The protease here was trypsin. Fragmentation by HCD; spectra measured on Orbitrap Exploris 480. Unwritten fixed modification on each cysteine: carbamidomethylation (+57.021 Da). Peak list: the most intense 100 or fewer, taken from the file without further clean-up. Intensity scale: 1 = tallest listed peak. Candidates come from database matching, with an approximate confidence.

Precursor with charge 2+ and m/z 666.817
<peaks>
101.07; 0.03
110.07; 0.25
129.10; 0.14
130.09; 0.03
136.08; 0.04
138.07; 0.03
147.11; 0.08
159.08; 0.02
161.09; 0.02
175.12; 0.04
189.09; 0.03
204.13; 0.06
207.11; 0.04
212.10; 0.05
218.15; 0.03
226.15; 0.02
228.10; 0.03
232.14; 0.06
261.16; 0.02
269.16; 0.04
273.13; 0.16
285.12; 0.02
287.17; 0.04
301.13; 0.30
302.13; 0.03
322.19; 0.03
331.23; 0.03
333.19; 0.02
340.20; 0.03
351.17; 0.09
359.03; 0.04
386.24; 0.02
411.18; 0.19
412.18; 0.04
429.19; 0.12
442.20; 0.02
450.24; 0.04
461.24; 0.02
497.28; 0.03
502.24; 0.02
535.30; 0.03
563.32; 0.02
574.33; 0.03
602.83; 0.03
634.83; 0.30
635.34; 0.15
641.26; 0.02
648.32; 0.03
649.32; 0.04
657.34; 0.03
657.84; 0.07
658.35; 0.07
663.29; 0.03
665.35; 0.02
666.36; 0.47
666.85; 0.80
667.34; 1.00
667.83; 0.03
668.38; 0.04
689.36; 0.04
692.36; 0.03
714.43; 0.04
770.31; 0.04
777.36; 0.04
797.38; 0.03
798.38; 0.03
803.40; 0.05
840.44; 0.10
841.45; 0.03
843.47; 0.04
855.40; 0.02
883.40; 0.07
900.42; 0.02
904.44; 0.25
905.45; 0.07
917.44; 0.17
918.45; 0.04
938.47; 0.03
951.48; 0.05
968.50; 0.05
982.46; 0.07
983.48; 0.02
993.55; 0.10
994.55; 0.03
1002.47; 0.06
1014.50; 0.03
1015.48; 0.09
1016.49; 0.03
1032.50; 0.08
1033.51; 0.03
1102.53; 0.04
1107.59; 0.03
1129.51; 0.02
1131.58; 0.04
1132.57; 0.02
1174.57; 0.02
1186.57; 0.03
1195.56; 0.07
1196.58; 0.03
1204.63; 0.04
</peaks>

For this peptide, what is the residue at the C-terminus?
K, lysine.

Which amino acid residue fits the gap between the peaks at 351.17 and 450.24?
Delta = 99.07; match: valine (V) (residue mass 99.07).

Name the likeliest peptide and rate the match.
  HYQPDEIVM(ox)GK: confident

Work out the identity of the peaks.
  101.07 imm(Q)
  110.07 imm(H)
  129.10 y1-H2O
  130.09 y1-NH3
  136.08 imm(Y)
  147.11 y1
  204.13 y2
  273.13 a2
  287.17 y3-CH4SO
  301.13 b2
  302.13 b2 M+1
  351.17 y3
  386.24 y4-CH4SO
  411.18 b3-H2O
  429.19 b3
  442.20 b7++
  450.24 y4
  563.32 y5
  641.26 b5
  692.36 y6
  770.31 b6
  840.44 y8-CH4SO
  855.40 a7
  883.40 b7
  904.44 y8
  905.45 y8 M+1
  968.50 y9-CH4SO
  982.46 b8
  983.48 b8 M+1
  1014.50 y9-H2O
  1015.48 y9-NH3
  1016.49 y9-NH3 M+1
  1032.50 y9
  1033.51 y9 M+1
  1129.51 b9
  1195.56 y10
Probable co-eluting peptide: GTSGINNDLQSAR (2+, m/z 666.83): b2 159.08, y1 175.12, y3 333.19, y4 461.24, y5 574.33, y6 689.36, y7 803.40, y8 917.44, y11 1174.57